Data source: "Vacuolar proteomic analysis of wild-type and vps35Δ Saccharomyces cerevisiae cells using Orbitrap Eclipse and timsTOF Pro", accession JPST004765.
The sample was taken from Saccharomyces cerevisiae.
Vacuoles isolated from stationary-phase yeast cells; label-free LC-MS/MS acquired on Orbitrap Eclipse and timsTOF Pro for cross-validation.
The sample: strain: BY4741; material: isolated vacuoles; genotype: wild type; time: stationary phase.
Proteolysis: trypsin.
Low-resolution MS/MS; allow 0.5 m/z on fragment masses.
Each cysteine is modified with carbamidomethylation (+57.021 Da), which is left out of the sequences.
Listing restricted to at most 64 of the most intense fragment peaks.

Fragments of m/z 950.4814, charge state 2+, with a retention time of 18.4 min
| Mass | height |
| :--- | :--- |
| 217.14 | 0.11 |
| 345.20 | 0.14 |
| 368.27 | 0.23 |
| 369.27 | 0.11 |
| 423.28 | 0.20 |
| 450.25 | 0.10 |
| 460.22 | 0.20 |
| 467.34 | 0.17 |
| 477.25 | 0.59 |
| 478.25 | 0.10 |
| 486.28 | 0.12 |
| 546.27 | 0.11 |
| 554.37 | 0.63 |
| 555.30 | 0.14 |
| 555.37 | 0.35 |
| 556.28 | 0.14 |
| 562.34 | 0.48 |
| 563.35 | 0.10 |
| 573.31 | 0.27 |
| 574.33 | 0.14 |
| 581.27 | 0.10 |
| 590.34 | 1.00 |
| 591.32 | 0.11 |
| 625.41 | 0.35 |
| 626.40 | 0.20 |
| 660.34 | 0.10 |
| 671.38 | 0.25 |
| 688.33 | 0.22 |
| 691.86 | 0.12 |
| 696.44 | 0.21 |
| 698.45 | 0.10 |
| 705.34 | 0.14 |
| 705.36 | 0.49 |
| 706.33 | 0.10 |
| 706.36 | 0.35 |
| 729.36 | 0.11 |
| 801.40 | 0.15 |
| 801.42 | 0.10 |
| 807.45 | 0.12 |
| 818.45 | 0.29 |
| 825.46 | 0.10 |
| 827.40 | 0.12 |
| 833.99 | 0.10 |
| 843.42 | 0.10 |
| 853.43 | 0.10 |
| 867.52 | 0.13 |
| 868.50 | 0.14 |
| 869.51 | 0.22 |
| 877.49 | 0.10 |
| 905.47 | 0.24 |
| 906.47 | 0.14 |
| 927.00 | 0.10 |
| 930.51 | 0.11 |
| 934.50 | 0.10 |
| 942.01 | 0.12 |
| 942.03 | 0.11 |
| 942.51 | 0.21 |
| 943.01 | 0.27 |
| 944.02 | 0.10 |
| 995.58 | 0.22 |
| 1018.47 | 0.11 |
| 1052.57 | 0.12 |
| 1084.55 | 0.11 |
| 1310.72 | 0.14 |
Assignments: 368.27 (y3 +HVL), 467.34 (y4 +V), 554.37 (y5 +S), 625.41 (y6 +A), 696.44 (y7 +A), 867.52 (y9 +GN), 995.58 (y10 +Q), 1310.72 (y13 +DLS), 477.25 (b4), 590.34 (b5 +I), 705.36 (b6 +D), 818.45 (b7 +L), 905.47 (b8 +S), 217.14 (b2-18), 345.20 (b3-18), 460.22 (b4-17), 573.31 (b5-17), 688.33 (b6-17), 801.40 (b7-17), 562.34 (a5), 877.49 (a8), 478.25 (b4 isotope), 555.30 (y5 isotope), 591.32 (b5 isotope), 706.33 (b6 isotope), 906.47 (b8 isotope)
Candidate: FSQNIDLSQGNAASVHVL 99%
PTMs: none
Formula: C82H130N24O28
Precursor mass error: -0.2 ppm
Cleavages seen: 11 of 17
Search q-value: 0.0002
Protein match: Vacuolar membrane protease (PFF1, P38244)
Position in protein: 726-743
Taxon: Saccharomyces cerevisiae
Measured neutral mass: 1898.948 Da
Residues the ladder does not order: F1-N4, G10-N11, H16-L18